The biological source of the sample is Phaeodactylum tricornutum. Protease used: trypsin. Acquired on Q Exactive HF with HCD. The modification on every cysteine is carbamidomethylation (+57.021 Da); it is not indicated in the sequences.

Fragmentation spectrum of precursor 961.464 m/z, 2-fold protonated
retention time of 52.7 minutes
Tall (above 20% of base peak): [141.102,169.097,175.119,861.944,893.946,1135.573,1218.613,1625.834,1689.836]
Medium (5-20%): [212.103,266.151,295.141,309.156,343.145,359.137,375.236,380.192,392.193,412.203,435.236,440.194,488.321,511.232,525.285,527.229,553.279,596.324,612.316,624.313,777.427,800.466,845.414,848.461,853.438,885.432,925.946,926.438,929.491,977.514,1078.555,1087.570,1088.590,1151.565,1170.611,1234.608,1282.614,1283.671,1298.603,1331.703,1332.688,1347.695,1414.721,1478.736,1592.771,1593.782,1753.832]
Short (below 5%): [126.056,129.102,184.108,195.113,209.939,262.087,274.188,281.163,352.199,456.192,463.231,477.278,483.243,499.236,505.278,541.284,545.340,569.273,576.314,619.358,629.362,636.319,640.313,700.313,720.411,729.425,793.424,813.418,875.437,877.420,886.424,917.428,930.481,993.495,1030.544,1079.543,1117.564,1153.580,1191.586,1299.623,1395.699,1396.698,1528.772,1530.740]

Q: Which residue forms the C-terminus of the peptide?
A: Residue: arginine (R).

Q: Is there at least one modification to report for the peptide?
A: Yes; oxidation on M5 and oxidation on M7.

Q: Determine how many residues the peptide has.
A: It has 18 residues.

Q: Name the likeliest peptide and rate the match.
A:
1. APPNM(ox)IM(ox)GTEAGTMLTVR (prob. 99%)

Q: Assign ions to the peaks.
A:
a2	141.102
b2	169.097
y1	175.119
b3	266.151
y2	274.188
internal PPN	309.156
a4	352.199
internal PNM(ox)	359.137
y3	375.236
b4	380.192
internal PPNM(ox)	456.192
b5-CH4SO	463.231
y4	488.321
a5	499.236
b5	527.229
internal PPNM(ox)I	569.273
b6-CH4SO	576.314
a6	612.316
y5	619.358
b6	640.313
y6	720.411
y7	777.427
y16-CH4SO++	845.414
y8	848.461
y16++	877.420
y17-CH4SO++	893.946
y17-NH3++	917.428
y17++	925.946
y9	977.514
y10	1078.555
y11-H2O	1117.564
y11	1135.573
y12-CH4SO	1218.613
y12	1282.614
y13-CH4SO	1331.703
y13	1395.699
y13 M+1	1396.698
y14-CH4SO	1478.736
y15-CH4SO	1592.771
y15-CH4SO M+1	1593.782
y16-CH4SO	1689.836
y16	1753.832

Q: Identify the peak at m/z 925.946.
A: It is y17++ at m/z 925.946: the last 17 residues (PPNMIMGTEAGTMLTVR), charge 2+.

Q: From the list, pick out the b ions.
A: b2, b3, b4, b5 and b6.